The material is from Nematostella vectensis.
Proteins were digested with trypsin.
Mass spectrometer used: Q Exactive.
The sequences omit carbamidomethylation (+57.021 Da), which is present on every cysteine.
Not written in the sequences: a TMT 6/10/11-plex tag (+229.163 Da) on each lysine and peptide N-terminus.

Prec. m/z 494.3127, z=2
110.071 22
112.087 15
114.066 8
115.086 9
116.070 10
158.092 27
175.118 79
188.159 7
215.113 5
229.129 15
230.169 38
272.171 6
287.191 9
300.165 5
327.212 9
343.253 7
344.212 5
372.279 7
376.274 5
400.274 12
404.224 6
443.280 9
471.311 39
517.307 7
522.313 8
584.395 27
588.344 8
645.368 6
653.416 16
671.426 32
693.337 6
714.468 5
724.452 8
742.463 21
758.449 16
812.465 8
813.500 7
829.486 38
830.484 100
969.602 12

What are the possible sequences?
1. GLALSAAR (confidence 0.99)

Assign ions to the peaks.
immonium R-NH3: 112.087
y1-NH3: 158.092
y1: 175.118
y2-NH3: 229.129
cleaved tag: 230.169
b1: 287.191
y3-NH3: 300.165
a2: 372.279
b2: 400.274
y4: 404.224
b3: 471.311
y5: 517.307
b4: 584.395
y6: 588.344
b5-H2O: 653.416
b5: 671.426
a6: 714.468
b6-H2O: 724.452
b6: 742.463
b7: 813.500

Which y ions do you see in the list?
y1, y4, y5 and y6.

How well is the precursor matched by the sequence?
Taking 494.3111 as the calculated m/z, the error equals +3.3 ppm.